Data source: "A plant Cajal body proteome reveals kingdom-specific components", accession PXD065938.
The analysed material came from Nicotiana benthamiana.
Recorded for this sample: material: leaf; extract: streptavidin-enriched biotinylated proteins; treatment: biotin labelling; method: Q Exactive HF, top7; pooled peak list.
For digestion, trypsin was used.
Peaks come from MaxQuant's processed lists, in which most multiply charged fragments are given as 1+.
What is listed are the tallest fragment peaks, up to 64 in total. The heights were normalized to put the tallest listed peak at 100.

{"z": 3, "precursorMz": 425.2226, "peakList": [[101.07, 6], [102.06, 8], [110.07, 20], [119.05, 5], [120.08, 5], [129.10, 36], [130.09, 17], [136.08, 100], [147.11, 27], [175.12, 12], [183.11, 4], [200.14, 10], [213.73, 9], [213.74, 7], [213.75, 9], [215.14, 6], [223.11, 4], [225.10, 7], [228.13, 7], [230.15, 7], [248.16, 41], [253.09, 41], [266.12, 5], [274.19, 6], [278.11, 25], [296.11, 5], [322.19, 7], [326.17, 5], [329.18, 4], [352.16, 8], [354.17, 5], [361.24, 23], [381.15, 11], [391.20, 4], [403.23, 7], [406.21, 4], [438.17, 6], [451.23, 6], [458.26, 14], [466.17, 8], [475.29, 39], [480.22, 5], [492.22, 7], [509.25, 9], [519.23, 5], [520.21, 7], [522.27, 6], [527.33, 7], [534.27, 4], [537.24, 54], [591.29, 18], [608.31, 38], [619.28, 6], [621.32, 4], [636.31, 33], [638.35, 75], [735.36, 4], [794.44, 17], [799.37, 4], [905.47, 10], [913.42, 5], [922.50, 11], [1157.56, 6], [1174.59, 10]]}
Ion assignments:
136.08 → Y immonium
638.35 → y5
537.24 → b5
248.16 → y2
253.09 → int DH
475.29 → y4
608.31 → a6
129.10 → y1-H2O
636.31 → b6
147.11 → y1
278.11 → int YN
361.24 → y3
110.07 → H immonium
130.09 → y1-NH3
794.44 → y7
458.26 → y4-NH3
381.15 → int DHQ
922.50 → y8
1174.59 → y10
200.14 → int NL-CO
905.47 → y8-NH3
509.25 → a5
352.16 → b3
520.21 → b5-NH3
228.13 → int NL
230.15 → y2-H2O
225.10 → int DH-CO
215.14 → int LT
438.17 → int DHQG
619.28 → b6-NH3
101.07 → Q immonium
1157.56 → y10-NH3
519.23 → b5-H2O
266.12 → int HQ
913.42 → b8
480.22 → b4
799.37 → b7
621.32 → y5-NH3
329.18 → int NLT
391.20 → int YNL
Sequence: VDHQGVYNLTK
Probability: 99%
Also possible: none found
Mods: none; Formula: C56H88N16O18; Cleavages seen: 9 of 10; Precursor neutral mass: 1272.646 Da; Stretches of unproven order: D2-H3